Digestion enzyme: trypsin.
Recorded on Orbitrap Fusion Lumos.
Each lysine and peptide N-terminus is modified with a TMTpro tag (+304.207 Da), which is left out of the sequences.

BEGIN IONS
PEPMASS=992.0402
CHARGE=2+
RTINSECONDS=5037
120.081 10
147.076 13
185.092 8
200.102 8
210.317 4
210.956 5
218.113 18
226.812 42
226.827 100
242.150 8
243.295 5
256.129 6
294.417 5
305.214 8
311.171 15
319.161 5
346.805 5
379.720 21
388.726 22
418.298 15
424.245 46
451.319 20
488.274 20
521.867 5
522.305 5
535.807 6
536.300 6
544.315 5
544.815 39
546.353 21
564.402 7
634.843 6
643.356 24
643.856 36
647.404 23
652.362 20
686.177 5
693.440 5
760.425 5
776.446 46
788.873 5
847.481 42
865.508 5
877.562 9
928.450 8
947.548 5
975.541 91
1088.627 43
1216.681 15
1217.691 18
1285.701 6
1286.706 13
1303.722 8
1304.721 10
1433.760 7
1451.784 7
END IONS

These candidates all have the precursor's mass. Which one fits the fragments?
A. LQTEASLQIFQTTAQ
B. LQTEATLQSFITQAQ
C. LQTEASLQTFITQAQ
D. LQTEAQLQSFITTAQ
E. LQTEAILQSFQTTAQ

D
Matches among the b and y ions: 8 for A, 7 for B, 7 for C, 12 for D and 8 for E.

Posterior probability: 99%
Fragment matches:
975.541 b6
776.446 b4
1088.627 b7
847.481 b5
647.404 b3
546.353 b2
218.113 y2
1217.691 b8 13C
418.298 b1
1216.681 b8
147.076 y1
1304.721 b9 13C
120.081 imm F
1303.722 b9
305.214 whole tag
200.102 y2-H2O
1433.760 b10-NH3
1285.701 b9-H2O
947.548 a6
319.161 y3